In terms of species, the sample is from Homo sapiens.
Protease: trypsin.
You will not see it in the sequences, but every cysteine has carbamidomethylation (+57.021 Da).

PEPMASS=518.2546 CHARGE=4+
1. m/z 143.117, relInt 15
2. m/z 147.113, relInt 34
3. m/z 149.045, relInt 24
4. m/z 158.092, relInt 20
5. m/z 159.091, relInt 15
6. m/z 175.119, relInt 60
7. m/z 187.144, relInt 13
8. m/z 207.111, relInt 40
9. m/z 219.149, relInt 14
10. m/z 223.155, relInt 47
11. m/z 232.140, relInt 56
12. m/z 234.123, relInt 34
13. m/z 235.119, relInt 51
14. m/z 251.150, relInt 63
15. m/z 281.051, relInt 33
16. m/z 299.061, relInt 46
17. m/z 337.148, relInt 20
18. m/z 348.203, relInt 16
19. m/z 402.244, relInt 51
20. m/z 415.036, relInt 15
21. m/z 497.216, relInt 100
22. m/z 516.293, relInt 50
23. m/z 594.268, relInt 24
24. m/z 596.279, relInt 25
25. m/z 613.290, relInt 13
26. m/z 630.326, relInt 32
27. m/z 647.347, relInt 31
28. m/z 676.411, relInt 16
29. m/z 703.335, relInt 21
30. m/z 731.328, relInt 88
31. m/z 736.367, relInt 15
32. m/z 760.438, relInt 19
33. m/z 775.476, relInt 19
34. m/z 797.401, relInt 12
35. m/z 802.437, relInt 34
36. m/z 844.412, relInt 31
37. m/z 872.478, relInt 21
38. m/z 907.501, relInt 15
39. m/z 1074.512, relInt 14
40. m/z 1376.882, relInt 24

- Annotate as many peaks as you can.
  175.12 -> y(1) +R; 232.14 -> y(2) +G; 402.24 -> y(4) +GI; 516.29 -> y(5) +N; 630.33 -> y(6) +N; 251.15 -> b(2) +HL; 497.22 -> b(4) +MD; 594.27 -> b(5) +P; 731.33 -> b(6) +H; 844.41 -> b(7) +I; 158.09 -> y(1)-NH3; 1074.51 -> b(9)-H2O; 223.16 -> a(2); 703.34 -> a(6); 235.12 -> int PH; 348.20 -> int PHI

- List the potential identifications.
  HLMDPHIFTSNFNNGIGR
Reliability: 99%
Not ruled out: n/a

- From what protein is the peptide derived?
  DNA dC->dU-editing enzyme APOBEC-3A (APOBEC3A, P31941), residues 11 to 28.

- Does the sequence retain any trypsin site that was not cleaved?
  Missed sites: 0.